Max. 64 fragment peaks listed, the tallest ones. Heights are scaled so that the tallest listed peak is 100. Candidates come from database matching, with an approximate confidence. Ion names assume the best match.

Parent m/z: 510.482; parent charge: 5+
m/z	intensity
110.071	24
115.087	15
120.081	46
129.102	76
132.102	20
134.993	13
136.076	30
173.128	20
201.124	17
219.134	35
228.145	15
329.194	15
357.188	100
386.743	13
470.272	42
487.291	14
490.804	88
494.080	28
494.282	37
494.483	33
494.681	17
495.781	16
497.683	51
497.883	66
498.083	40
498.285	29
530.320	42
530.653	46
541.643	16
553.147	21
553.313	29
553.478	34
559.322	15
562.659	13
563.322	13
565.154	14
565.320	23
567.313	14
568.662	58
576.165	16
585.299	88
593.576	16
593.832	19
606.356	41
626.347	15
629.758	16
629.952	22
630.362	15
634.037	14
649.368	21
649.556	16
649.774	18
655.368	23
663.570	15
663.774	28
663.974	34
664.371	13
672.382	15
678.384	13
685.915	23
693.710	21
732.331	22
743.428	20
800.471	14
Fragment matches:
mz,ion
132.102,y1 +L
219.134,y2 +S
567.313,y5 +YGK
530.320,y13+++
568.662,y14+++ +D
606.356,y15+++ +L
655.368,y16+++ +M[+15.9949]
693.710,y17+++ +D
228.145,b2 +RA
357.188,b3 +E
470.272,b4 +I
585.299,b5 +D
732.331,b6 +M[+15.9949]
201.124,y2-H2O
329.194,a3
497.683,precursor-CH4SO^5
110.071,H immonium
120.081,F immonium
136.076,Y immonium
497.883,precursor-CH4SO^5 M+1
498.083,precursor-CH4SO^5 M+2
498.285,precursor-CH4SO^5 M+3
530.653,y13+++ M+1
Suggested sequence: RAEIDM[+15.9949]LDIRAHFKRLYGKSL
ID confidence: 0.99
Modified residues: oxidation on M6
Elemental formula: C113H186N34O31S
Intensity explained: 49%
Bonds covered: 10 of 20
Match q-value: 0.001
Source protein: Annexin A4 (ANXA4, P09525)
Measured neutral mass: 2547.374 Da
Residues the ladder does not order: R1-A2, I9-L16, Y17-K19

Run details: The study covers Escherichia coli and Homo sapiens. Protease treatment was omitted before the peptides were measured. Acquisition: HCD on Orbitrap Exploris 480.